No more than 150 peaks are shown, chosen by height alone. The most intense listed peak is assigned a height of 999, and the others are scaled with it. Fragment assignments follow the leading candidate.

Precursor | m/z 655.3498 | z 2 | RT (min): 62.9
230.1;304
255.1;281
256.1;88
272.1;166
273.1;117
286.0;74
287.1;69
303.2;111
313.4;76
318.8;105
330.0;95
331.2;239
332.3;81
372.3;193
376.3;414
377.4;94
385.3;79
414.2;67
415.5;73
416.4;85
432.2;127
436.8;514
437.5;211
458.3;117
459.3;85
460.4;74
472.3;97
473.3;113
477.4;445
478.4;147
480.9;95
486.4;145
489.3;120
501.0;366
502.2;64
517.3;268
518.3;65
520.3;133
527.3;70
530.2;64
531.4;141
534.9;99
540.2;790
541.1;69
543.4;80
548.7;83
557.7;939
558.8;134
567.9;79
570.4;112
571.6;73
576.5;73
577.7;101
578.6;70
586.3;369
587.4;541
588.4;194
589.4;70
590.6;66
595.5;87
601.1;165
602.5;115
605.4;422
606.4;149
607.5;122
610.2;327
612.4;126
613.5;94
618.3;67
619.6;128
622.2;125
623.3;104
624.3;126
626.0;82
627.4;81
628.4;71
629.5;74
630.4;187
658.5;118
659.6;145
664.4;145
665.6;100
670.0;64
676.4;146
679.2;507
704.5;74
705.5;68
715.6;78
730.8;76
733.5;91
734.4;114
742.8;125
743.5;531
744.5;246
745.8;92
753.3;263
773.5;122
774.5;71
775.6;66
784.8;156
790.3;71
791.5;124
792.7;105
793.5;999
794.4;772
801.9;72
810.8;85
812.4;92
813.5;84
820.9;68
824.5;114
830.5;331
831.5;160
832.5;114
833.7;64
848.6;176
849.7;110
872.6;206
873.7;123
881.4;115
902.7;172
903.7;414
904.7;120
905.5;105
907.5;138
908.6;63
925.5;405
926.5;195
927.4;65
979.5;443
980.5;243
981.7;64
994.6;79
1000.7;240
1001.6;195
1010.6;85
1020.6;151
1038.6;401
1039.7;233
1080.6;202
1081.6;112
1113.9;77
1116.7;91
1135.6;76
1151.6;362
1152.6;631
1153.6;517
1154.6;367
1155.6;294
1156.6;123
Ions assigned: y2 +PR 272.1, y3 +L 385.3, y4 +T 486.4, y6 +FC(+57.02) 793.5, y7 +W 979.5, b1 +(+229.16)-T 331.2, b2 +W 517.3, b3 +F 664.4, b4 +C(+57.02) 824.5, b5 +T 925.5, b6 +L 1038.6, b7 +P 1135.6, y5-NH3 629.5, b5-H2O 907.5, b6-H2O 1020.6, a1 303.2, a2 489.3, b2 13C 518.3, b5-H2O 13C 908.6, b5 13C 926.5, y7 13C 980.5, b6 13C 1039.7
Peptide candidates:
  (+229.16)-TWFC(+57.02)TLPR, probability 90%
Modified residues: a TMT 6/10/11-plex tag on the N-terminus and carbamidomethylation on C4; Theoretical neutral mass: 1308.6852 Da; Precursor error: -0.1 ppm; Matched intensity: 18%; Backbone bonds with an ion: 7 of 7; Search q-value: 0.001; Neutral mass: 1308.685 Da

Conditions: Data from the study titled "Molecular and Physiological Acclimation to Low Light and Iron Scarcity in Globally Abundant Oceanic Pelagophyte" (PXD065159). The sample material stems from Pelagomonas calceolata. The sample: strain: CCMP1756; material: cells; medium: Aquil synthetic seawater; mixed conditions: iron replete, deplete and resupply at high and low light, day and night, plus pooled reference; fraction: 10. Cleavage enzyme: trypsin. The instrument was LTQ Orbitrap Velos, and the fragmentation method was CID. Expect fragment mass errors of up to 0.5 m/z.